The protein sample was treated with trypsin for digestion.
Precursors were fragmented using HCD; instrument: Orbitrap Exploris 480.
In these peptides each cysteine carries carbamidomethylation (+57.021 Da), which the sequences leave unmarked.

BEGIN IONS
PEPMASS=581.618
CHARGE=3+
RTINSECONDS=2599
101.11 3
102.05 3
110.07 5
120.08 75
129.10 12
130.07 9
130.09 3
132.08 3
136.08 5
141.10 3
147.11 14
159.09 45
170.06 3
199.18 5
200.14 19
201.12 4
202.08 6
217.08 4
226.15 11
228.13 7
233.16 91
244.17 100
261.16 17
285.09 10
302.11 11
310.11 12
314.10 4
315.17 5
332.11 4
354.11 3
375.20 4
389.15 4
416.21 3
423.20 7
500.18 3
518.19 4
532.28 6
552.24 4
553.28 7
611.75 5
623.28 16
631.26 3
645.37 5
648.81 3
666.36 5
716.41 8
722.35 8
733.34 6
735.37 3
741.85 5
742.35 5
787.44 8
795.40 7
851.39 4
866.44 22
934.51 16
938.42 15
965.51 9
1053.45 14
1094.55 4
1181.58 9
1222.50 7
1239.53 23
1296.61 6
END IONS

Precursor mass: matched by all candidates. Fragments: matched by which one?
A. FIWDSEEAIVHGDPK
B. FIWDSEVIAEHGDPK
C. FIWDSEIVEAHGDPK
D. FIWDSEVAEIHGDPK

Select D (FIWDSEVAEIHGDPK). Matched b and y ions stand at 11 for A, 12 for B, 11 for C and 14 for D.

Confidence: firm, 99%
Annotation:
101.11: Imm-K
102.05: Imm-E
110.07: Imm-H
120.08: Imm-F
129.10: y1-H2O
130.09: y1-NH3
147.11: y1
159.09: Imm-W
217.08: SE internal
226.15: y2-H2O
233.16: a2
244.17: y2
261.16: b2
302.11: WD internal
310.11: HGD internal
314.10: DSE-H2O internal
332.11: DSE internal
389.15: WDS internal
416.21: y4
423.20: IHGD internal
518.19: WDSE internal
553.28: y5
648.81: y12++
666.36: y6
733.34: y13-NH3++
741.85: y13++
742.35: y13++ 13C
795.40: y7
866.44: y8
965.51: y9
1094.55: y10
1181.58: y11
1296.61: y12